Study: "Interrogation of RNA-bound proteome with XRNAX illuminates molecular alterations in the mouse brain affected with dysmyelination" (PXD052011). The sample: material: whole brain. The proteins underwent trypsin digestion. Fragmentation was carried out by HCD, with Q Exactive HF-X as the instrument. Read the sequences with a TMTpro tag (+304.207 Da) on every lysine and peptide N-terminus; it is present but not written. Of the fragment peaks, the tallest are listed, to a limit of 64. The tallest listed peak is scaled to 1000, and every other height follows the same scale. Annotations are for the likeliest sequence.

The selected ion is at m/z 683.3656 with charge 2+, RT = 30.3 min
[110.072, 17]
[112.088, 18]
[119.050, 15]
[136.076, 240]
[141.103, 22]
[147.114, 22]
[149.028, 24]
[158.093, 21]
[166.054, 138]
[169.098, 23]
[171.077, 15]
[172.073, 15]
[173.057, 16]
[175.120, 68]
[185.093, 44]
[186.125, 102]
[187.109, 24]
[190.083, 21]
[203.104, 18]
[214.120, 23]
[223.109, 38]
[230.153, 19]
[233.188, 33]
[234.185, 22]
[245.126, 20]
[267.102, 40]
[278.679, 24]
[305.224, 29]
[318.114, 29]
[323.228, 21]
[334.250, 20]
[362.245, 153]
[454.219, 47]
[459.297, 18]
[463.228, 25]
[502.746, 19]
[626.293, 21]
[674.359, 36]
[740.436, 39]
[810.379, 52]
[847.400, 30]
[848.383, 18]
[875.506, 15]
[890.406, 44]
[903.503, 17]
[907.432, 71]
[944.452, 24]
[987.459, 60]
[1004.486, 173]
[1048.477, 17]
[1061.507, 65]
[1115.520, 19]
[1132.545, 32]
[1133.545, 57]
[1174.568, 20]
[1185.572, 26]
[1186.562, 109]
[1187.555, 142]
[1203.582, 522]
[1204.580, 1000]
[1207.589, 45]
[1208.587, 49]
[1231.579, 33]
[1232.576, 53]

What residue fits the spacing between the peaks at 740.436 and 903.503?
Spacing 163.067 -> tyrosine (Y), residue mass 163.063.

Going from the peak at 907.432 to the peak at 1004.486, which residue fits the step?
The residue matching the gap of 97.054 is proline (P), residue mass 97.053.

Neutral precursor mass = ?
1364.717 Da; that is (m/z − 1.00728) times 2.

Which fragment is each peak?
112.088 -> imm R-NH3 | 136.076 -> imm Y | 158.093 -> y1-NH3 | 175.120 -> y1 | 245.126 -> y2-NH3 | 454.219 -> y9++ | 463.228 -> y5 | 502.746 -> y10++ | 626.293 -> y6 | 674.359 -> p-H2O++ | 740.436 -> b5 | 810.379 -> y8 | 875.506 -> a6 | 890.406 -> y9-NH3 | 903.503 -> b6 | 907.432 -> y9 | 987.459 -> y10-NH3 | 1004.486 -> y10

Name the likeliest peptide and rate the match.
- GPPPSYGGSSR, 99%

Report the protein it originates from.
RNA-binding motif protein, X chromosome (Rbmx, Q9WV02), residues 299 to 309 (other genes whose proteins hold it: 2).

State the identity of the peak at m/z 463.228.
You are looking at y5 at m/z 463.228, which corresponds to the last 5 residues (GGSSR), charge 1+.

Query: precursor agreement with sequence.
That is an error of +11.5 ppm, since the calculated m/z is 683.3577.